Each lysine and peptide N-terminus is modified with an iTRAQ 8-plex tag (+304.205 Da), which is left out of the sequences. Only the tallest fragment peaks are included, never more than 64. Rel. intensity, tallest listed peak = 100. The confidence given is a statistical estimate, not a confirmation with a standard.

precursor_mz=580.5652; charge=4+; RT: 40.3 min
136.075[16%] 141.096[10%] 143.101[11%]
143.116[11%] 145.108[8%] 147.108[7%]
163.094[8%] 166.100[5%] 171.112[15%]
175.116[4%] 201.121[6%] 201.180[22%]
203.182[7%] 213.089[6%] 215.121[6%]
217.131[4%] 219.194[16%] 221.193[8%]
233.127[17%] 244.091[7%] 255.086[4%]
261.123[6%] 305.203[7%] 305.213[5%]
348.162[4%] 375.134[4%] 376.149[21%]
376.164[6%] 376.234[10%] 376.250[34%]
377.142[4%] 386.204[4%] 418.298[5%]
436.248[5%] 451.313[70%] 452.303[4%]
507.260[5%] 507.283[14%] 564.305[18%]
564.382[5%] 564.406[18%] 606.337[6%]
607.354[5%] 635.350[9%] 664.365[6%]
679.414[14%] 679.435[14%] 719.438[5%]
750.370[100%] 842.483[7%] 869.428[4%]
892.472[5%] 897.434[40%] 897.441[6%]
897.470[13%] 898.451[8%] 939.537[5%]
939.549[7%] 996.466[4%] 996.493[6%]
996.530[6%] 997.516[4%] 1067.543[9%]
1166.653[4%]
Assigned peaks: y(1) = 451.313, y(2) = 564.406, y(3) = 679.435, y(4) = 842.483, y(5) = 939.549, b(1) = 376.250, b(2) = 507.283, b(3) = 564.305, b(4) = 635.350, b(5) = 750.370, b(6) = 897.441, b(7) = 996.530, b(8) = 1067.543, a(4) = 607.354, int. VA-CO = 143.116, int. VA = 171.112, int. PY-CO = 233.127, int. GAD = 244.091, int. PY = 261.123, int. MGAD = 375.134, int. DPY = 376.149, imm. Y = 136.075, whole tag = 305.213
Match: AMGADFVAVVDPYDIK (99%)
Mods: only the fixed ones | Molecular formula: C92[13C]14H167N23[15N]2O30S | Monoisotopic mass: 2318.2442 Da | Precursor mass error: -5.4 ppm | Bonds covered: 13 of 15 | From protein: Indolepyruvate oxidoreductase subunit IorA (TEU_00505, A0A097QR43) | Location: 530-545 | Measured neutral mass: 2318.232 Da | Order taken from the database: V9-D11

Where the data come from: The origin of the sample is Thermococcus eurythermalis. The sample: strain: A501; material: cells; medium: Thermococcales rich medium; genome: CP008887-CP008888. Proteins were proteolysed with trypsin. What were the spectra measured on? TripleTOF 5600.